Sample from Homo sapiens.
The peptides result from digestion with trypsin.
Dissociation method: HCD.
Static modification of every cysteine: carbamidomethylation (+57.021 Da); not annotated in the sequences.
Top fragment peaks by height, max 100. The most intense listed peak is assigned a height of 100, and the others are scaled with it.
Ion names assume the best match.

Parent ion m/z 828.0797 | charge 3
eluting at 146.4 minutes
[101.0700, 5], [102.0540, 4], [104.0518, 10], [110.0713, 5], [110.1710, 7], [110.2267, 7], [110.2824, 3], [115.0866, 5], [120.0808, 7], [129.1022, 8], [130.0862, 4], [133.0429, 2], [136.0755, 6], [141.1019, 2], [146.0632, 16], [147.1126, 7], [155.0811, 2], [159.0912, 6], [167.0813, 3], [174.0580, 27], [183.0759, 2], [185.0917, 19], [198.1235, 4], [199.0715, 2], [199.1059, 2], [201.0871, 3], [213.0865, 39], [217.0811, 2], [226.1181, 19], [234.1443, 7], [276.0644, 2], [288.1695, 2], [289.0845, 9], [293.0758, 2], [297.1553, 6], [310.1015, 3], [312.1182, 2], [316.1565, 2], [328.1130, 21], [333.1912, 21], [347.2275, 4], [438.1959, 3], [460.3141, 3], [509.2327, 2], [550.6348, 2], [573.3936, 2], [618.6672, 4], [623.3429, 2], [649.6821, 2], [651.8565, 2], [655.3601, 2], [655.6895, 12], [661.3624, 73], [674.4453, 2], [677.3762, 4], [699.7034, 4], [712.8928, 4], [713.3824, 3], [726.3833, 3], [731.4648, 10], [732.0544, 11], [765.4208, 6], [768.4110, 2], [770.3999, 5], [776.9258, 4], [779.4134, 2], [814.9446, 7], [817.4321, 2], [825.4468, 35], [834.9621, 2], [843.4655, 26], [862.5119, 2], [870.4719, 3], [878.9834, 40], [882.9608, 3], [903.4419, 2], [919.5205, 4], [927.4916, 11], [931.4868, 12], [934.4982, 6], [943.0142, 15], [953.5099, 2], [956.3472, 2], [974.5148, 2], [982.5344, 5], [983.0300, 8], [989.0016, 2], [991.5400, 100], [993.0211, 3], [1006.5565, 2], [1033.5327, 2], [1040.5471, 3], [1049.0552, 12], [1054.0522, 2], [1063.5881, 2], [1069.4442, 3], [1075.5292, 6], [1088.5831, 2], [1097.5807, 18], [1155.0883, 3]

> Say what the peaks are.
101.0700 [Q immonium], 104.0518 [M immonium], 129.1022 [y(1)-H2O], 130.0862 [y(1)-NH3], 146.0632 [a(1)], 147.1126 [y(1)], 159.0912 [W immonium], 174.0580 [b(1)], 185.0917 [internal-DP-CO], 198.1235 [internal-PQ-CO], 213.0865 [internal-DP], 226.1181 [internal-PQ], 289.0845 [b(2)], 297.1553 [internal-PQA], 328.1130 [internal-DPD], 333.1912 [y(2)], 438.1959 [internal-PDPQ], 509.2327 [internal-PDPQA], 623.3429 [y(10)++], 651.8565 [y(11)++], 699.7034 [y(19)+++], 732.0544 [y(20)+++], 765.4208 [y(13)++], 770.3999 [y(21)+++], 843.4655 [y(15)++], 870.4719 [y(16)-NH3++], 878.9834 [y(16)++], 934.4982 [y(17)-NH3++], 943.0142 [y(17)++], 982.5344 [y(18)-H2O++], 983.0300 [y(18)-NH3++], 991.5400 [y(18)++], 1040.5471 [y(19)-NH3++], 1049.0552 [y(19)++], 1075.5292 [b(20)++], 1088.5831 [y(20)-H2O++], 1097.5807 [y(20)++], 1155.0883 [y(21)++]

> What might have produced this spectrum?
[Acetyl]-MDPDPQAGVQVGMRVVRGVDWK (near certain)
Probably co-isolated: EAESCDCLQGFQLTHSLGGGTGSGMGTLLISK/4 at m/z 828.63, with 201.0871 [b(2)], 234.1443 [y(2)], 347.2275 [y(3)], 460.3141 [y(4)], 573.3936 [y(5)], 674.4453 [y(6)], 731.4648 [y(7)], 919.5205 [y(9)], 1006.5565 [y(10)]